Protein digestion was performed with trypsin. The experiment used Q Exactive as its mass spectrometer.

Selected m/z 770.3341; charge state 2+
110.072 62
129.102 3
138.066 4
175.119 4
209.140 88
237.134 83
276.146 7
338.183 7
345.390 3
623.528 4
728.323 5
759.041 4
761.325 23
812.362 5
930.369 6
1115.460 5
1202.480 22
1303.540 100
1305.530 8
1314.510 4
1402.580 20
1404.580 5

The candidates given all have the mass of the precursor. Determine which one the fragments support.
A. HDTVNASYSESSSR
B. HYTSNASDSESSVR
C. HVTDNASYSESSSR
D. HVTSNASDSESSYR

Result: D, HVTSNASDSESSYR.

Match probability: 99%
Peak annotations: {"110.072": "H immonium", "175.119": "y1", "209.140": "a2", "237.134": "b2", "338.183": "b3", "728.323": "y6", "761.325": "precursor-H2O++", "812.362": "b8", "930.369": "y8", "1115.460": "b11", "1202.480": "b12", "1303.540": "y12"}